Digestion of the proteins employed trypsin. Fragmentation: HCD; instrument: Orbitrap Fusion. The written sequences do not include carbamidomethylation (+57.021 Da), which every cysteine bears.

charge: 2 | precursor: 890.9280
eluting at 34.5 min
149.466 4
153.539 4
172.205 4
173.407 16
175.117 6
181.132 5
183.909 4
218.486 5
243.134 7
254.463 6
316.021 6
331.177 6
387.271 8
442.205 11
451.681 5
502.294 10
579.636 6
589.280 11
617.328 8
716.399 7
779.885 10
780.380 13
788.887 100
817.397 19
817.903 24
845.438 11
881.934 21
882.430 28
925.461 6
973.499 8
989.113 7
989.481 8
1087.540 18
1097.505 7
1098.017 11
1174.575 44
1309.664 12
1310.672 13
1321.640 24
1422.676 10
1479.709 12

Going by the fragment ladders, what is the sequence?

The neutral mass is 1779.841 Da for the 2+ precursor at m/z 890.9280.

y ions: C-terminus first, starting mass water plus a proton (19.018):
y1 175.117: +156.099 = R
y3 387.271: +212.154 = a gap (could be L/I + V, in either order)
y4 502.294: +115.023 = D
y5 617.328: +115.034 = D
y6 716.399: +99.071 = V
y7 845.438: +129.039 = E
y8 973.499: +128.061 = Q
y9 1087.540: +114.041 = N
y10 1174.575: +87.035 = S
y11 1321.640: +147.065 = F
y12 1422.676: +101.036 = T
y13 1479.709: +57.033 = G
Subtract the last y ion from the whole peptide (MH+): 301.14 = an unresolved gap

Result: [gap 301.14]GTFSNQEVDD[gap 212.154]R, incomplete where a mass is shown.

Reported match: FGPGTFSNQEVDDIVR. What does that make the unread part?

FGP weighs 301.143, for the gap of 301.14.
IV weighs 212.152, for the gap of 212.154.
The whole peptide comes to 1779.843 Da, against 1779.841 measured.

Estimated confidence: 0.99
Marked peaks:
175.117	y1
387.271	y3
442.205	b5-18
502.294	y4
589.280	b6-18
617.328	y5
716.399	y6
779.885	y14-18^2
780.380	y14-17^2
788.887	y14^2
817.397	y15^2
817.903	y15^2 isotope
845.438	y7
881.934	parent-18^2
882.430	parent-18^2 isotope
973.499	y8
1087.540	y9
1174.575	y10
1321.640	y11
1422.676	y12
1479.709	y13